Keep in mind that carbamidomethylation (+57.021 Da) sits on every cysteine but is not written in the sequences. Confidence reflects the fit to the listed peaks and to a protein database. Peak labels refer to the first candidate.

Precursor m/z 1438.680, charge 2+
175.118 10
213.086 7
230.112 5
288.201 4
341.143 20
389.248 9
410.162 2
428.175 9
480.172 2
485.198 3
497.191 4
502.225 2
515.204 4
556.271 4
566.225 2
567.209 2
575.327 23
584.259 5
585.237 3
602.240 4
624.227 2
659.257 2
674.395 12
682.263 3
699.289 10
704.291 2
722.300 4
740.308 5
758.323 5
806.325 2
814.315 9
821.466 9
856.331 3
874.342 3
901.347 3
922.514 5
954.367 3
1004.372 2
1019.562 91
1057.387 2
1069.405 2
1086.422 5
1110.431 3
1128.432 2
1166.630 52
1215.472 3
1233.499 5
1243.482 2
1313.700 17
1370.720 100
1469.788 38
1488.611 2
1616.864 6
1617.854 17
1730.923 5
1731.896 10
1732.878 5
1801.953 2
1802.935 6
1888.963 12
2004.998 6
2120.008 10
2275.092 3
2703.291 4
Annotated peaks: 175.118 (y1), 288.201 (y2), 389.248 (y3), 575.327 (y4), 674.395 (y5), 821.466 (y6), 922.514 (y7), 1019.562 (y8), 1166.630 (y9), 1313.700 (y10), 1370.720 (y11), 1469.788 (y12), 1616.864 (y13), 1888.963 (y16), 2275.092 (y20), 515.204 (b5), 602.240 (b6), 659.257 (b7), 758.323 (b8), 497.191 (b5-H2O), 856.331 (b9-NH3), 1128.432 (b12-H2O), 1488.611 (b15-H2O), 213.086 (internal PD), 341.143 (internal PDQ), 428.175 (internal SPDQ), 485.198 (internal PDQSG)
Shortlist:
1. SSPDQSGVDDSANFVGFFPTFVWTLR, 99%
Modifications: none; Formula: C132H186N32O41; Monoisotopic mass: 2875.3453 Da; Share of listed intensity explained: 74%; Source protein: Guanylate-binding protein 2 (Gbp2, Q9Z0E6); Protein's organism: Mus musculus

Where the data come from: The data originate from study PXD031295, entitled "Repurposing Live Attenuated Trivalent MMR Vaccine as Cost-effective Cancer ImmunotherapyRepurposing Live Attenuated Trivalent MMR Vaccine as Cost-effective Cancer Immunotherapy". Taxon: Mus musculus. FFPE tumors deparaffinized with xylene, lysed in SDS, reduced, alkylated, FASP trypsin digestion; nanoLC on CSH C18, 60 min gradient; Orbitrap Exploris 480 DDA, MS1 120,000, HCD MS/MS 15,000. Experimental condition: strain: Hepa 1-6 syngeneic tumor; material: tumor tissue, formalin-fixed paraffin-embedded. The peptides result from digestion with trypsin. The data come from Orbitrap Exploris 480.